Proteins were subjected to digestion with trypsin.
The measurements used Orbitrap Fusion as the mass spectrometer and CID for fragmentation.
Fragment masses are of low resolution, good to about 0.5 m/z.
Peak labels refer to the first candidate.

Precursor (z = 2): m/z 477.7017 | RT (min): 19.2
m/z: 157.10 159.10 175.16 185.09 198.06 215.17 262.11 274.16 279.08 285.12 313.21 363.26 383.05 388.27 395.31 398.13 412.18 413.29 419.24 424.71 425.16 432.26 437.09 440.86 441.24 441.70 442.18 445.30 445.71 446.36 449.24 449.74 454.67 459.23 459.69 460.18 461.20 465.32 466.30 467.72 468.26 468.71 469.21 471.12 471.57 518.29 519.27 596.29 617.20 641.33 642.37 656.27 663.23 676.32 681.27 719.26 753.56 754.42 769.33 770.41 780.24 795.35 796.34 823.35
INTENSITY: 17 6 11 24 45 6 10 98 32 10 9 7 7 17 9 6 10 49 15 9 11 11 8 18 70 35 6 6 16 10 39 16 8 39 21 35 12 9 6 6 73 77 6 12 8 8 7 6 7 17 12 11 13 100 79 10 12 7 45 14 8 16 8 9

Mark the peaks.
{"157.10": "y1-H2O", "175.16": "y1", "274.16": "y2", "279.08": "b2", "412.18": "y7^2", "419.24": "b4-H2O", "437.09": "b4", "468.71": "precursor-H2O^2", "518.29": "y4", "663.23": "b6-H2O", "676.32": "y6", "681.27": "b6", "780.24": "b7", "823.35": "y7"}

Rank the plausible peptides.
  MM(+15.99)GTEDVR: fairly high

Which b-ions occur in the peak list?
b2, b4, b6 and b7.